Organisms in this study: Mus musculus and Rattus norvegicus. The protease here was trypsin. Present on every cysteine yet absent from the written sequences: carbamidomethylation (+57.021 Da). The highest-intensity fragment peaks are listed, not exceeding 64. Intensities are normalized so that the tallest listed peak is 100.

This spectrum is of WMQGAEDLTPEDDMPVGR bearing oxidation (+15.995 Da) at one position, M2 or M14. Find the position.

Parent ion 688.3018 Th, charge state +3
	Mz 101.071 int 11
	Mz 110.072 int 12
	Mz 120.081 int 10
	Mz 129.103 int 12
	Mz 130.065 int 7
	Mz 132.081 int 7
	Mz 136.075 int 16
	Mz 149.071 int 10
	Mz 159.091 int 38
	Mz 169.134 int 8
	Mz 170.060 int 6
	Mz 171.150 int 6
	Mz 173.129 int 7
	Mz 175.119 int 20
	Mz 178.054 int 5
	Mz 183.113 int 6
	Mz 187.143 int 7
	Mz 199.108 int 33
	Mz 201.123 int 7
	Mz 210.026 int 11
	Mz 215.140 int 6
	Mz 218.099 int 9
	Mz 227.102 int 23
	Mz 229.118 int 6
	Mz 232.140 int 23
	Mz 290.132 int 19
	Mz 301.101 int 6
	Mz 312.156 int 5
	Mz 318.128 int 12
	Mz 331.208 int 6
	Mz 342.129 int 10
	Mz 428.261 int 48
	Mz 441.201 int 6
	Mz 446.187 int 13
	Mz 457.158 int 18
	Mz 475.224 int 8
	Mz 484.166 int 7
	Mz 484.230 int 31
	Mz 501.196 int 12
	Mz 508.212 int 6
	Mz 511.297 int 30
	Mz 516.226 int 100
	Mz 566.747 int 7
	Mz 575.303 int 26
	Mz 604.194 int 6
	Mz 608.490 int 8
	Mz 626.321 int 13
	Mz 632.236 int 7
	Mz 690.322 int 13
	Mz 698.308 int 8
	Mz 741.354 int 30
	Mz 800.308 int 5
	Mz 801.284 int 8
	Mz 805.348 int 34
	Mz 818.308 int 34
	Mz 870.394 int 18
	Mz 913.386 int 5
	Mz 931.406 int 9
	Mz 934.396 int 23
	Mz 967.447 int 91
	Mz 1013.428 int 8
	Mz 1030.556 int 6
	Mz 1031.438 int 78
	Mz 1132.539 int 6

With the modification on M14 there is a fit to y9^2+ at 516.226, y7 at 805.348 and y9 at 1031.438; with it on M2 there is not. Result: site M14, WMQGAEDLTPEDDM(+15.99)PVGR.

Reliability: secure, 99%
Matched peaks: 175.12 y1, 232.14 y2, 331.21 y3, 428.26 y4, 575.30 y5, 690.32 y6, 805.35 y7, 934.40 y8, 1031.44 y9, 516.23 y9^2+, 566.75 y10^2+, 318.13 b2, 446.19 b3, 818.31 b7, 931.41 b8, 511.30 y5-CH4SO, 626.32 y6-CH4SO, 741.35 y7-CH4SO, 870.39 y8-CH4SO, 967.45 y9-CH4SO, 1013.43 y9-H2O, 484.23 y9-CH4SO^2+, 800.31 b7-H2O, 801.28 b7-NH3, 913.39 b8-H2O, 290.13 a2, 187.14 internal LT-CO, 199.11 internal TP, 201.12 internal DL-CO, 215.14 internal LT, 227.10 internal PE, 229.12 internal DL, 342.13 internal PED, 457.16 internal PEDD, 604.19 internal PEDDM(+15.99), 101.07 Imm-Q, 159.09 Imm-W